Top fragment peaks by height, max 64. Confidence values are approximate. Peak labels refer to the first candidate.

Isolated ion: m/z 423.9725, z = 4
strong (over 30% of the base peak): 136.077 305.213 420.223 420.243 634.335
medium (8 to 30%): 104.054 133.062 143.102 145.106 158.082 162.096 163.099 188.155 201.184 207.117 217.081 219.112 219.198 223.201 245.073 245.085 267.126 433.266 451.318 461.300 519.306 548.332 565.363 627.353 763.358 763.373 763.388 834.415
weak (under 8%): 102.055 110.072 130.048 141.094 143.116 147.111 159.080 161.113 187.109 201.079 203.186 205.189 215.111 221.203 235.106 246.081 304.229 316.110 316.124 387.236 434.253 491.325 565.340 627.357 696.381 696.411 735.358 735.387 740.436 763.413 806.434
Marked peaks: 102.06 E immonium; 104.05 M immonium; 136.08 Y immonium; 235.11 AY internal; 305.21 intact tag; 420.24 b1+; 451.32 y1+; 519.31 b2+; 548.33 y2-NH3+; 565.36 y2+; 634.34 b3+; 696.41 y3+; 735.39 a4+; 763.37 b4+; 834.42 b5+
Leading candidate: (+304.21)-DVDEAYMNK(+304.21) - 99%
Modifications: an iTRAQ 8-plex tag on the N-terminus and an iTRAQ 8-plex tag on K9
Elemental formula: C59[13C]14H117N17[15N]2O24S
Explained intensity: 47%
Taxon: Felis catus
Measured neutral mass: 1691.861 Da

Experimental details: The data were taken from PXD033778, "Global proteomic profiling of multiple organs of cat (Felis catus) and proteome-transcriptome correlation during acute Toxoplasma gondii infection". Organism(s): Felis catus. Cats were orally infected with Toxoplasma gondii PRU cysts or given PBS, and six organs were harvested on day 7 post-infection. iTRAQ 8-plex proteomics compared infected and control cats in each organ. Recorded for this sample: time: 7 days post-infection. Digestion was done with trypsin. The mass spectrometer used for acquisition was TripleTOF 5600.